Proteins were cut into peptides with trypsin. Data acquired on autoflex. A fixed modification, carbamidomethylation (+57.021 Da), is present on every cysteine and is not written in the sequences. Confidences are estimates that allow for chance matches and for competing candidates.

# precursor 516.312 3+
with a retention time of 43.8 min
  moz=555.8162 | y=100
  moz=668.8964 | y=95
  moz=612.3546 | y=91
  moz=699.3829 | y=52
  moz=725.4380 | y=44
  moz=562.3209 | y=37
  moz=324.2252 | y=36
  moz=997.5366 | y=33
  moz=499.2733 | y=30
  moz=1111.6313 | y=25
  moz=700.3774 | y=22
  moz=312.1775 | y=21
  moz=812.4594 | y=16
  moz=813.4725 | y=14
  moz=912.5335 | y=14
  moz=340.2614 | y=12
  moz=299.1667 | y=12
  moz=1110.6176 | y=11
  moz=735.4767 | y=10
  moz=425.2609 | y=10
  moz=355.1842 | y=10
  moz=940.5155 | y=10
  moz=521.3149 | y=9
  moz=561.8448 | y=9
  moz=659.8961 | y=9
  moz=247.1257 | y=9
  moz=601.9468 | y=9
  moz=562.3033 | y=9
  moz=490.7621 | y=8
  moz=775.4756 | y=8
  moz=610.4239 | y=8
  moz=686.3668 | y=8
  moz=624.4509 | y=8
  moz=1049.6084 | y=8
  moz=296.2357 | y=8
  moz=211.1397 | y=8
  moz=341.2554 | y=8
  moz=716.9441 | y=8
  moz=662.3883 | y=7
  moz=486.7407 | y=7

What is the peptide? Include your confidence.
- PLLLLGQLHHLHR [secure, 99%]

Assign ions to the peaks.
296.2357 a3 | 312.1775 y2 | 324.2252 b3 | 425.2609 y3 | 490.7621 y8-NH3²⁺ | 499.2733 y8²⁺ | 555.8162 y9²⁺ | 561.8448 b10²⁺ | 562.3209 y4 | 612.3546 y10²⁺ | 668.8964 y11²⁺ | 699.3829 y5 | 725.4380 y12²⁺ | 735.4767 b7 | 812.4594 y6 | 940.5155 y7 | 997.5366 y8 | 1110.6176 y9

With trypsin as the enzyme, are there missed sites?
No site was missed.

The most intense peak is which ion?
The ion y9²⁺ gives the peak at m/z 555.8162; it corresponds to the last 9 residues (LGQLHHLHR), charge 2+.

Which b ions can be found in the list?
b3, b7 and b10.